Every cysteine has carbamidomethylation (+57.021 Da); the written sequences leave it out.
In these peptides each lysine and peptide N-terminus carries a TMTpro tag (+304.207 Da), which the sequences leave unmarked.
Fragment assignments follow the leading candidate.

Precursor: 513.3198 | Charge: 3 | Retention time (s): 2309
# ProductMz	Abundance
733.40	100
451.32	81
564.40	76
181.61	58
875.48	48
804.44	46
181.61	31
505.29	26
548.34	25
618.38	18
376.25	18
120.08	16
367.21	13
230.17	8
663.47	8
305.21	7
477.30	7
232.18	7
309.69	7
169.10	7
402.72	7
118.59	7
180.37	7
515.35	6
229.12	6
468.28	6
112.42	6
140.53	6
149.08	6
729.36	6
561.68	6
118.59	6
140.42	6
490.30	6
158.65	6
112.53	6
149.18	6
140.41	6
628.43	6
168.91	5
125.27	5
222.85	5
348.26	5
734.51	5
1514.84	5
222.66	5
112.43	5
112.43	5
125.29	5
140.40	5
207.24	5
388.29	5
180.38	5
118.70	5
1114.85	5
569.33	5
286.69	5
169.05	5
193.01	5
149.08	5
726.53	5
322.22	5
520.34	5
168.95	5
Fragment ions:
- internal-LD, 229.12
- intact tag, 305.21
- a1+, 348.26
- b1+, 376.25
- y1+, 451.32
- a2+, 477.30
- b2+, 505.29
- y2+, 564.40
- b3+, 618.38
- y3+, 663.47
- b4+, 733.40
- y4+, 734.51
- b5+, 804.44
- b6+, 875.48
Assignment: AELDAAVLK (very strong)
Modifications: only the fixed ones
Formula: C57[13C]14H122N12[15N]4O20
Error: +0.2 ppm
Bond coverage: 8 of 8
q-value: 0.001
From protein: Putative GTP-binding protein 6 (GTPBP6, O43824)
Protein's organism: Homo sapiens
Observed mass: 1536.938 Da
Order taken from the database: none

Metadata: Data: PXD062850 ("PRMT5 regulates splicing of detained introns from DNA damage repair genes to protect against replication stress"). The sample was obtained from Homo sapiens. Experimental condition: material: Merkel cell carcinoma cells. Proteolytic enzyme: trypsin. Mass spectrometer Orbitrap Eclipse, fragmentation HCD.